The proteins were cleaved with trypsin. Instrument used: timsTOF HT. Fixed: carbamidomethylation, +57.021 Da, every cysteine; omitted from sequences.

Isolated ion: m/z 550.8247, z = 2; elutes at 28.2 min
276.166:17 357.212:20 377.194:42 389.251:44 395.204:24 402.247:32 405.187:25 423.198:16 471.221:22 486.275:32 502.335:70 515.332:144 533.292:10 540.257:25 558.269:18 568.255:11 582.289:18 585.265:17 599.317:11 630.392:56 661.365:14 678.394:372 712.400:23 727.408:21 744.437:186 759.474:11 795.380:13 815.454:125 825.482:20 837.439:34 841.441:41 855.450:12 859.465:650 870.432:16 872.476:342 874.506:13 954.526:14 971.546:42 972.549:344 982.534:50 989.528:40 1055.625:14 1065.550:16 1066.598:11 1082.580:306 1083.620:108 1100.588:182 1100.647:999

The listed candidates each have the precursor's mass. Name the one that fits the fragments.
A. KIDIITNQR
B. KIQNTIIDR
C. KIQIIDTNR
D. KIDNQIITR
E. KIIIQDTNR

Pick D, KIDNQIITR.

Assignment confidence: 0.99
Fragment ions: y2 276.166, y3 389.251, y4 502.335, y5 630.392, y6 744.437, y7 859.465, y8 972.549, b3 357.212, b5 599.317, b6 712.400, b7 825.482, y6-17 727.408, b5-17 582.289, precursor 1100.647, IDNQ internal 471.221